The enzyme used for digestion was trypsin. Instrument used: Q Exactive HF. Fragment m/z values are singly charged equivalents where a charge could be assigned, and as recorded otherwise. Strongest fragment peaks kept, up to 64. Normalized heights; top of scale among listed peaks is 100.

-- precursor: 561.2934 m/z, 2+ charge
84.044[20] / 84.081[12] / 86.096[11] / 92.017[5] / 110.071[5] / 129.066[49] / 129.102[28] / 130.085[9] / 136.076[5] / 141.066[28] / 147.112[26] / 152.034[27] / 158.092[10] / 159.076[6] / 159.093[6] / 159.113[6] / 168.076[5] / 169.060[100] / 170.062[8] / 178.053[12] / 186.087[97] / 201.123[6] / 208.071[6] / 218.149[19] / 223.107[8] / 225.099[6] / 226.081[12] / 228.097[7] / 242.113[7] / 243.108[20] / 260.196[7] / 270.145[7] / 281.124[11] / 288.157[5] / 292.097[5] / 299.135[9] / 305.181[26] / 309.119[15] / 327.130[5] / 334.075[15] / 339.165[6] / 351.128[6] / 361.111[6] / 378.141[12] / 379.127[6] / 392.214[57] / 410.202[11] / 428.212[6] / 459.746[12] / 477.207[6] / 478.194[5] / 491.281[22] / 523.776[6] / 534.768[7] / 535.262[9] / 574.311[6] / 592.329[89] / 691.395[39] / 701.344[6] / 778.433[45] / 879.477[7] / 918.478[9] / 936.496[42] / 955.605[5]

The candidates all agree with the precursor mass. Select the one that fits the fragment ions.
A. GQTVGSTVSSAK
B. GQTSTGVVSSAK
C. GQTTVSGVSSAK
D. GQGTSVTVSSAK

Result: D, GQGTSVTVSSAK. b and y ions with a match: 8 for A, 7 for B, 7 for C and 12 for D.

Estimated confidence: 0.99
Matched peaks: 147.112 = y1; 218.149 = y2; 305.181 = y3; 392.214 = y4; 491.281 = y5; 592.329 = y6; 691.395 = y7; 778.433 = y8; 879.477 = y9; 936.496 = y10; 186.087 = b2; 243.108 = b3; 129.102 = y1-H2O; 130.085 = y1-NH3; 201.123 = y2-NH3; 288.157 = y3-NH3; 918.478 = y10-H2O; 459.746 = y10-H2O++; 523.776 = y11-H2O++; 168.076 = b2-H2O; 169.060 = b2-NH3; 225.099 = b3-H2O; 226.081 = b3-NH3; 327.130 = b4-NH3; 158.092 = a2; 141.066 = int(GT-H2O); 159.076 = int(GT); 84.044 = imm(Q-NH3); 84.081 = imm(K-NH3); 170.062 = b2-NH3 iso1